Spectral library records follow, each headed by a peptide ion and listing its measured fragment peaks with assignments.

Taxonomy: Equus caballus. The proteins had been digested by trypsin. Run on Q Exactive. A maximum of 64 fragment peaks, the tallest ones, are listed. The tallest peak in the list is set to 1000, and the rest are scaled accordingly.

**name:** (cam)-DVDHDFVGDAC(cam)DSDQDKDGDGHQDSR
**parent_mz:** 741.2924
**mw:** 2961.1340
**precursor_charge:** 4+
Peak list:
#1 Peak: 1128.461, Intensity: 58 [b10]
#2 Peak: 1114.489, Intensity: 80 [y10]
#3 Peak: 1057.423, Intensity: 217 [b9]
#4 Peak: 1039.395, Intensity: 49 [y19(2+)]
#5 Peak: 986.393, Intensity: 199 [y9]
#6 Peak: 982.480, Intensity: 114
#7 Peak: 981.476, Intensity: 110
#8 Peak: 980.476, Intensity: 49
#9 Peak: 942.396, Intensity: 54 [b8]
#10 Peak: 918.351, Intensity: 54
#11 Peak: 885.377, Intensity: 178 [b7]
#12 Peak: 871.367, Intensity: 260 [y8]
#13 Peak: 837.833, Intensity: 131 [y15(2+)]
#14 Peak: 829.328, Intensity: 54 [y15-NH3(2+)]
#15 Peak: 786.306, Intensity: 583 [b6]
#16 Peak: 780.321, Intensity: 127 [y14(2+)]
#17 Peak: 758.312, Intensity: 107 [a6]
#18 Peak: 736.804, Intensity: 54 [y13(2+)]
#19 Peak: 699.318, Intensity: 359 [y6]
#20 Peak: 670.781, Intensity: 122 [y12-NH3(2+)]
#21 Peak: 663.349, Intensity: 47
#22 Peak: 642.297, Intensity: 72 [y5]
#23 Peak: 639.238, Intensity: 420 [b5]
#24 Peak: 614.259, Intensity: 66
#25 Peak: 557.749, Intensity: 84 [y10(2+)]
#26 Peak: 524.211, Intensity: 72 [b4]
#27 Peak: 515.190, Intensity: 59 [internal-DHDF]
#28 Peak: 505.237, Intensity: 272 [y4]
#29 Peak: 487.193, Intensity: 47
#30 Peak: 436.188, Intensity: 52 [y8(2+)]
#31 Peak: 379.659, Intensity: 84
#32 Peak: 377.179, Intensity: 150 [y3]
#33 Peak: 368.121, Intensity: 164 [internal-DHD]
#34 Peak: 350.163, Intensity: 98 [y6(2+)]
#35 Peak: 329.147, Intensity: 61
#36 Peak: 321.652, Intensity: 69 [y5(2+)]
#37 Peak: 301.114, Intensity: 50
#38 Peak: 299.063, Intensity: 86
#39 Peak: 276.065, Intensity: 106 [internal-C(cam)D]
#40 Peak: 272.125, Intensity: 132 [b2]
#41 Peak: 263.103, Intensity: 49 [internal-DF]
#42 Peak: 262.151, Intensity: 1000 [y2]
#43 Peak: 256.093, Intensity: 48
#44 Peak: 253.093, Intensity: 232 [internal-DH]
#45 Peak: 244.130, Intensity: 376 [a2]
#46 Peak: 244.093, Intensity: 128 [internal-DQ]
#47 Peak: 235.109, Intensity: 70 [internal-DF-CO]
#48 Peak: 230.060, Intensity: 53
#49 Peak: 225.099, Intensity: 78 [internal-DH-CO]
#50 Peak: 203.067, Intensity: 76 [internal-DS]
#51 Peak: 199.108, Intensity: 64
#52 Peak: 195.088, Intensity: 78 [internal-GH]
#53 Peak: 185.056, Intensity: 58 [internal-DS-H2O]
#54 Peak: 175.119, Intensity: 123 [y1]
#55 Peak: 173.056, Intensity: 53 [b1]
#56 Peak: 167.093, Intensity: 64 [internal-GH-CO]
#57 Peak: 145.061, Intensity: 71 [a1]
#58 Peak: 133.043, Intensity: 436 [imm(C(cam))]
#59 Peak: 129.103, Intensity: 214
#60 Peak: 127.051, Intensity: 93
#61 Peak: 120.081, Intensity: 186 [imm(F)]
#62 Peak: 116.017, Intensity: 57
#63 Peak: 110.072, Intensity: 480 [imm(H)]
#64 Peak: 101.072, Intensity: 110 [imm(Q)]
ID confidence: very likely